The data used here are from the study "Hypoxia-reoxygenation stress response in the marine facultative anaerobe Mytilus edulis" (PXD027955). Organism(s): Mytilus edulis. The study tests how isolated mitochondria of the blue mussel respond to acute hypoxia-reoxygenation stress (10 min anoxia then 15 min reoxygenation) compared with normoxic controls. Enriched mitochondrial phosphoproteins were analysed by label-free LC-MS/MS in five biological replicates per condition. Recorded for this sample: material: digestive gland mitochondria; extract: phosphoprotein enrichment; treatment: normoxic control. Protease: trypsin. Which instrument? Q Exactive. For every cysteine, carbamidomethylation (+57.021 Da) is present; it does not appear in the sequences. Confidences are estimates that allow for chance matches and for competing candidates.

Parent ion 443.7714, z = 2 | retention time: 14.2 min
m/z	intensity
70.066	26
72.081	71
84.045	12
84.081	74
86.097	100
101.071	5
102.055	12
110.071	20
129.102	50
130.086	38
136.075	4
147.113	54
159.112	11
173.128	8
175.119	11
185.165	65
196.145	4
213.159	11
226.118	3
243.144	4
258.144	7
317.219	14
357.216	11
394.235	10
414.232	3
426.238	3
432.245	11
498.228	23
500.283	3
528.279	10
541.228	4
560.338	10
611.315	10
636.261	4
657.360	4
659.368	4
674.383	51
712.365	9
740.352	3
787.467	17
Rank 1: VINKDGIK (confidence 99%)
Modifications: none | Calculated mass: 885.5284 Da | Mass error: -0.1 ppm | Matched intensity: 74% | Bonds covered: 6 of 7 | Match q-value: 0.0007 | Protein match: Proteasome subunit beta (MEDL_53670, A0A8S3UC60) | Position in protein: 182-189 | Protein's organism: Mytilus edulis | Order not shown by the fragments: G6-I7
Fragment annotation:
70.066	26	?
72.081	71	imm(V)
84.045	12	?
84.081	74	imm(K-17)
86.097	100	imm(L/I)
101.071	5	?
102.055	12	?
110.071	20	?
129.102	50	y1-18
130.086	38	y1-17
136.075	4	?
147.113	54	y1
159.112	11	?
173.128	8	?
175.119	11	?
185.165	65	a2
196.145	4	?
213.159	11	b2
226.118	3	?
243.144	4	int NK
258.144	7	?
317.219	14	y3
357.216	11	?
394.235	10	y7^2
414.232	3	y4-18
426.238	3	?
432.245	11	y4
498.228	23	?
500.283	3	?
528.279	10	?
541.228	4	?
560.338	10	y5
611.315	10	?
636.261	4	?
657.360	4	y6-17
659.368	4	?
674.383	51	y6
712.365	9	?
740.352	3	?
787.467	17	y7